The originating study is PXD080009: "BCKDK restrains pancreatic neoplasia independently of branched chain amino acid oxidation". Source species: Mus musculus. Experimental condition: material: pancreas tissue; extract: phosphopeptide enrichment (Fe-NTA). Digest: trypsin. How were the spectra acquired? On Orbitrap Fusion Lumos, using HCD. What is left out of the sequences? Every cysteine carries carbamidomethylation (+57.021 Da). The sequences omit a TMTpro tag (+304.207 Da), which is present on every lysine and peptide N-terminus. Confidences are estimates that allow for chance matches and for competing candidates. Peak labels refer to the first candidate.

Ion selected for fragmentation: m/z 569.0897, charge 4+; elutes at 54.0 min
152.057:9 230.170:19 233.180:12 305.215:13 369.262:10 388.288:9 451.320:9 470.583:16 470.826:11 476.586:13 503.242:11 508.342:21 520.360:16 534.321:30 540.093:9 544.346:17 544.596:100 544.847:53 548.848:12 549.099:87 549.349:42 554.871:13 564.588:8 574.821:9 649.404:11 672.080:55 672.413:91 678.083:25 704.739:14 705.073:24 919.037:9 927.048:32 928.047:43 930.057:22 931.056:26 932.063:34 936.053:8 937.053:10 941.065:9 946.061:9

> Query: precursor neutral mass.
(m/z − 1.00728) × 4 = 2272.330 Da.

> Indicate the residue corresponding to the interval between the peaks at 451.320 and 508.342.
The distance between the peaks is 57.022, which fits the residue mass of glycine (G), 57.021.

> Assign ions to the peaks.
451.32 y1; 508.34 y2; 470.83 y3++; 520.36 y4++; 369.26 b1++; 534.32 b4++; 554.87 y5-H3PO4++; 544.60 parent-H3PO4++++; 564.59 parent-H2O++++; 305.22 intact tag; 544.85 parent-H3PO4++++ isotope

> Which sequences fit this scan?
#1 KQSDS(ph)VKGK - very high

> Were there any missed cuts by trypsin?
The sequence shows 2: after K1 and K7.

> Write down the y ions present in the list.
y1, y2, y3 and y4.